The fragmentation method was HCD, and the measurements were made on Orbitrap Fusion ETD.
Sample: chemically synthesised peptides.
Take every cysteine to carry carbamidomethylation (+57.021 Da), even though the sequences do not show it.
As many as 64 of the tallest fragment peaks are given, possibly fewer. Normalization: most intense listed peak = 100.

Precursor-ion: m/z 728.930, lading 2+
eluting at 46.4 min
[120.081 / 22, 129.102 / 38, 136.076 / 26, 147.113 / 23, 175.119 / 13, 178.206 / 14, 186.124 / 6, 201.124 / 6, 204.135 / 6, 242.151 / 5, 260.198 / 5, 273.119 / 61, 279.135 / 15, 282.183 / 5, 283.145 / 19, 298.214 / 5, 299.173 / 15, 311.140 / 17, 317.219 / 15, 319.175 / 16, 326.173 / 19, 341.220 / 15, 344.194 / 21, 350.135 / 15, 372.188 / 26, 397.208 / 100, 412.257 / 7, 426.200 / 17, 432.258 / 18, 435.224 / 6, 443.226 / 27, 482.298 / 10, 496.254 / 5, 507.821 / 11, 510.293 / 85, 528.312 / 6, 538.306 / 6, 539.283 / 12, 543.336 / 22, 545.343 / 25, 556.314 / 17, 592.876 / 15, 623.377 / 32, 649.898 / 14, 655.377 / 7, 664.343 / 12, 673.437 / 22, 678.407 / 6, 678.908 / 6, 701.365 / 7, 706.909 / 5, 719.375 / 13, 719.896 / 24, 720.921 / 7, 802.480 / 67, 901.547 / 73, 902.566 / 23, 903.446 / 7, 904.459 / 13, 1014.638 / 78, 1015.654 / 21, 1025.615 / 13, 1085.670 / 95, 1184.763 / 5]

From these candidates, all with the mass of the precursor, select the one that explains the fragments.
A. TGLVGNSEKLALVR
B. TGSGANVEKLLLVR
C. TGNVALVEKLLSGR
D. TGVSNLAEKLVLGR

The answer is TGNVALVEKLLSGR, option C.

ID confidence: very strong
Peak annotations:
175.119 → y1
201.124 → internal LS
273.119 → b3
319.175 → y3
344.194 → a4
372.188 → b4
426.200 → b5-NH3
432.258 → y4
443.226 → b5
507.821 → y9(2+)
528.312 → y5-NH3
538.306 → b6-H2O
539.283 → b6-NH3
543.336 → y10(2+)
545.343 → y5
556.314 → b6
592.876 → y11(2+)
649.898 → y12(2+)
655.377 → b7
673.437 → y6
678.407 → y13(2+)
678.908 → y13(2+) isotope
802.480 → y7
901.547 → y8
902.566 → y8 isotope
1014.638 → y9
1015.654 → y9 isotope
1025.615 → b10
1085.670 → y10
1184.763 → y11